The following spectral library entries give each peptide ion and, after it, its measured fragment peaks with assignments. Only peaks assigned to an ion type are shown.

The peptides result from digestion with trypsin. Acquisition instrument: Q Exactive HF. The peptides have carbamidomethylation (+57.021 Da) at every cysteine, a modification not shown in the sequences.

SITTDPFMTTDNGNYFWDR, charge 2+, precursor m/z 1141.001
-----
1878.778	49 <y15>
1763.751	847 <y14>
1666.685	190 <y13>
1519.621	400 <y12>
1502.595	60 <y12-NH3>
1388.582	711 <y11>
1371.553	61 <y11-NH3>
1287.533	493 <y10>
1186.482	334 <y9>
1071.459	696 <y8>
957.413	227 <y7>
900.401	142 <y6>
786.347	197 <y5>
623.292	322 <y4>
518.248	48 <b5>
500.230	165 <b5-H2O>
477.217	140 <PFMT internal>
476.223	275 <y3>
461.200	47 <TDPF internal>
459.201	207 <y3-NH3>
385.208	142 <b4-H2O>
376.166	88 <PFM internal>
360.153	164 <DPF internal>
318.129	420 <TTD internal>
302.169	230 <b3>
300.118	420 <TTD-H2O internal>
290.143	192 <y2>
284.160	208 <b3-H2O>
245.128	669 <PF internal>
217.133	469 <PF-CO internal>
215.138	81 <IT internal>
213.086	80 <DP internal>
201.123	773 <b2>
197.128	51 <IT-H2O internal>
187.143	47 <IT-CO internal>
185.092	439 <DP-CO internal>
175.119	617 <y1>
173.128	999 <a2>
159.091	82 <W immonium>
158.092	52 <y1-NH3>
-----
ID confidence: very high

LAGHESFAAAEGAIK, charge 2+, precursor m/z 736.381
-----
1212.566	217 <b13>
1141.527	198 <b12>
1093.551	700 <y11>
964.508	786 <y10>
955.461	260 <b10>
884.422	378 <b9>
877.474	273 <y9>
813.392	250 <b8>
742.349	148 <b7>
730.412	387 <y8>
679.835	175 <y14++>
659.371	240 <y7>
644.317	203 <y13++>
615.810	331 <y12++>
595.286	199 <b6>
588.337	262 <y6>
517.300	273 <y5>
508.252	455 <b5>
480.257	224 <a5>
395.167	184 <AGHE internal>
388.255	673 <y4>
379.208	402 <b4>
351.213	637 <a4>
331.235	138 <y3>
329.145	161 <AAEG internal>
324.130	302 <GHE internal>
267.108	244 <HE internal>
266.125	225 <AGH internal>
260.197	488 <y2>
258.109	229 <AEG internal>
242.150	455 <b3>
201.087	136 <AE internal>
195.088	547 <GH internal>
185.128	297 <b2>
167.093	479 <GH-CO internal>
157.133	383 <a2>
147.113	999 <y1>
130.086	525 <y1-NH3>
129.102	643 <y1-H2O>
120.081	164 <F immonium>
110.071	910 <H immonium>
102.055	168 <E immonium>
-----
ID confidence: very high

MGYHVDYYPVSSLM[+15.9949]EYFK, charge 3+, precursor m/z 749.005
-----
1152.590	160 <y10-CH4SO>
1119.535	117 <y9>
1029.410	999 <b8>
1020.468	706 <y8>
1001.411	267 <a8>
956.472	702 <y8-CH4SO>
933.436	181 <y7>
869.436	161 <y7-CH4SO>
866.348	823 <b7>
838.352	287 <a7>
733.319	226 <y5>
703.285	435 <b6>
669.326	216 <y5-CH4SO>
588.255	204 <b5>
568.276	126 <y4-H2O>
560.264	130 <a5>
515.221	112 <YHVD internal>
489.188	213 <b4>
461.197	166 <a4>
457.246	284 <y3>
439.230	243 <y3-H2O>
352.163	130 <HVD internal>
294.180	208 <y2>
284.160	114 <PVS internal>
277.153	116 <y2-NH3>
-----
ID confidence: very high